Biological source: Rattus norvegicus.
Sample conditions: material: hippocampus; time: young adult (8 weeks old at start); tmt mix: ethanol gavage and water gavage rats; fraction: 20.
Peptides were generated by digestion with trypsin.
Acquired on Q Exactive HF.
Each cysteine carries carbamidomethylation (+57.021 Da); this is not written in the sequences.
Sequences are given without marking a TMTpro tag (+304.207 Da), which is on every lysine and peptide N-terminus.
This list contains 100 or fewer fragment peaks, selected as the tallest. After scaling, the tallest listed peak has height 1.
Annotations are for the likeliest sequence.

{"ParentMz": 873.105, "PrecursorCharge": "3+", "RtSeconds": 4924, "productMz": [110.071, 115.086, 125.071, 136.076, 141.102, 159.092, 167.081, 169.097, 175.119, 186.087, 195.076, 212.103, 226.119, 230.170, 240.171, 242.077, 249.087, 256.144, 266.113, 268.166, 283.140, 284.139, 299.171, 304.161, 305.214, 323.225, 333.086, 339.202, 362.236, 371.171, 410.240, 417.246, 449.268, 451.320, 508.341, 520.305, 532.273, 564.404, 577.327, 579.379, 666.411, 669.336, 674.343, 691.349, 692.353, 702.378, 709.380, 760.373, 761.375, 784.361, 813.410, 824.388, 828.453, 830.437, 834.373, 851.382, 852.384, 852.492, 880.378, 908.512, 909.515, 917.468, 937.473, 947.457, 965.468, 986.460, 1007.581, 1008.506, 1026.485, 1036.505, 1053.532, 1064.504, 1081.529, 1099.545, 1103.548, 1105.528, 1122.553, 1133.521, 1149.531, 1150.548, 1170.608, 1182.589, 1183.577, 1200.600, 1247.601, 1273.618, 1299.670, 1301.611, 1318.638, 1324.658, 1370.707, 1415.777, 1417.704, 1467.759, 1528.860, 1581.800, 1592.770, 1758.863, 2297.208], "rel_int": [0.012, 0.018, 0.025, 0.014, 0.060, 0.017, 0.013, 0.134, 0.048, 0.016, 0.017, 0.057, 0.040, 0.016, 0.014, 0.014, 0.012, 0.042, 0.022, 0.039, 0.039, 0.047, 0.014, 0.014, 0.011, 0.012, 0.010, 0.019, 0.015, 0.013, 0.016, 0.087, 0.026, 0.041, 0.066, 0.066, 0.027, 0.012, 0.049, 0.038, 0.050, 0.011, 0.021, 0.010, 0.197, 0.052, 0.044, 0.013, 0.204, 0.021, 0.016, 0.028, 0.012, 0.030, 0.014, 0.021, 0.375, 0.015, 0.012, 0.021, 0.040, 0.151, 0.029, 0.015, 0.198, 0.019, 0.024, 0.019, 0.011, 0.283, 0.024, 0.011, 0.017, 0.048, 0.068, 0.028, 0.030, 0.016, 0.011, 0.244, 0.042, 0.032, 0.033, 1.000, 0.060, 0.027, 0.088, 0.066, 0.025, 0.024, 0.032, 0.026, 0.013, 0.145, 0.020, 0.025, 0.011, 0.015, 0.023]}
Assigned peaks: 175.12 y1 | 304.16 y2 | 417.25 y3 | 532.27 y4 | 702.38 y6 | 830.44 y7 | 917.47 y8 | 1103.55 y9 | 1200.60 y10 | 1299.67 y11 | 1370.71 y12 | 1467.76 y13 | 1581.80 y14 | 362.24 b1 | 449.27 b2 | 520.31 b3 | 577.33 b4 | 692.35 b5 | 852.38 b6 | 965.47 b7 | 1036.51 b8 | 1150.55 b9 | 1247.60 b10 | 1318.64 b11 | 1417.70 b12 | 813.41 y7-NH3 | 1182.59 y10-H2O | 1183.58 y10-NH3 | 674.34 b5-H2O | 834.37 b6-H2O | 947.46 b7-H2O | 1133.52 b9-NH3 | 1301.61 b11-NH3 | 824.39 a6 | 937.47 a7 | 1008.51 a8 | 1122.55 a9 | 141.10 internal PA-CO | 169.10 internal PA | 186.09 internal AN | 212.10 internal NP | 256.14 internal PW-CO | 268.17 internal PAV | 283.14 internal ANP | 284.14 internal PW | 299.17 internal LAN | 333.09 internal GDC | 371.17 internal PWS | 669.34 internal PWSQGI | 159.09 immonium W | 305.21 cleaved tag
Best match: GSAGDCLANPAVPWSQGIDIER
Confidence: 99%
Modified residues: only the fixed ones
Explained intensity: 77%
Protein match: Glutamate receptor 3 (Gria3, P19492)
Protein positions: 329-350
Residues whose order the peaks leave open: G17-I18